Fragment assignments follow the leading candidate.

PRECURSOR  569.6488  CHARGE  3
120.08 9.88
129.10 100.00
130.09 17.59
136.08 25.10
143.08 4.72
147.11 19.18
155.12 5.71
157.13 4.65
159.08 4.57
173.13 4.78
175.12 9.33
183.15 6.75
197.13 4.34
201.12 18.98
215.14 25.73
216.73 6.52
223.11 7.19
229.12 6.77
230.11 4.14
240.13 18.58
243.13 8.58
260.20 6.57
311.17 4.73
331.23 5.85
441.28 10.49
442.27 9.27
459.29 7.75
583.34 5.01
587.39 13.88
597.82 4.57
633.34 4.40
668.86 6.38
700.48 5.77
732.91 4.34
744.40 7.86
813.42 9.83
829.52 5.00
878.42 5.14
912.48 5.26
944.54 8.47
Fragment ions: 147.11 -> y1 +K | 260.20 -> y2 +I | 331.23 -> y3 +A | 459.29 -> y4 +Q | 587.39 -> y5 +K | 700.48 -> y6 +I | 829.52 -> y7 +E | 944.54 -> y8 +D | 597.82 -> y10++ +SY | 633.34 -> y11++ +A | 668.86 -> y12++ +A | 732.91 -> y13++ +K | 243.13 -> b2 +IE | 442.27 -> b4 +KA | 878.42 -> b8 | 129.10 -> y1-H2O | 130.09 -> y1-NH3 | 441.28 -> y4-H2O | 215.14 -> a2 | 143.08 -> int. AA | 159.08 -> int. AS | 230.11 -> int. AAS | 136.08 -> imm(Y)
Likeliest peptide: IEKAASYDEIKQAIK
Estimated confidence: almost certain
Modifications: none
Formula: C76H127N19O25
Monoisotopic mass: 1705.9251 Da
Precursor mass error: -0.3 ppm
Cleavages seen: 12 of 14
Observed mass: 1705.925 Da
Residues the ladder does not order: I1-E2, S6-Y7

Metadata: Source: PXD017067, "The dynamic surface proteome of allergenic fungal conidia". Experimental condition: organism: Alternaria alternata; material: resting conidia. Peptides were produced with trypsin as the protease. MS used: Q Exactive.